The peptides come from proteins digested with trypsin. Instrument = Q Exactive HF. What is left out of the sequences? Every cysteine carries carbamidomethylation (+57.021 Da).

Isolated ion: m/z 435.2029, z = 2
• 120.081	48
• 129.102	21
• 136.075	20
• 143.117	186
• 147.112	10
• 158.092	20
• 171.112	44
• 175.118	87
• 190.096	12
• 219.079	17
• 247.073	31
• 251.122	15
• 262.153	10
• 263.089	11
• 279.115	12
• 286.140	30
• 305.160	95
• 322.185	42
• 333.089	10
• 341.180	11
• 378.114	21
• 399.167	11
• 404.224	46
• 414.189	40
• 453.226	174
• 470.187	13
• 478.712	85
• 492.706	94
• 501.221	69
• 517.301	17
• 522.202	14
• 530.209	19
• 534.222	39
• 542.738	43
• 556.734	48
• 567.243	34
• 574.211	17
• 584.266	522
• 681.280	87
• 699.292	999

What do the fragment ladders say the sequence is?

The precursor at m/z 435.2029, charge 2+, has a neutral mass of 868.391 Da.

y ladder from the C-terminus, baseline water + proton = 19.018:
y1 175.118: +156.100 = R
y2 322.185: +147.067 = F
y3 453.226: +131.041 = M
y4 584.266: +131.040 = M
y5 699.292: +115.026 = D
MH+ minus the last y ion: 170.11 = a gap consistent with A + V, or G + L/I

b series from the N-terminal end, starting value H+ (1.007):
b2 171.112: +170.105 = a gap consistent with A + V, or G + L/I
b3 286.140: +115.028 = D

That gives [gap 170.105]DMMFR; these steps do not settle the rest.

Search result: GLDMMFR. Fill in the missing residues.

170.105 = GL (calculated 170.106)
Peptide mass: 868.394 Da (calculated).

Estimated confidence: very strong, 99%
Labelled peaks:
175.118	y1+
322.185	y2+
453.226	y3+
584.266	y4+
699.292	y5+
171.112	b2+
286.140	b3+
158.092	y1-NH3+
305.160	y2-NH3+
567.243	y4-NH3+
681.280	y5-H2O+
399.167	b4-H2O+
530.209	b5-H2O+
143.117	a2+
219.079	DM-CO internal
247.073	DM internal
251.122	MF-CO internal
263.089	MM internal
279.115	MF internal
378.114	DMM internal
120.081	imm. F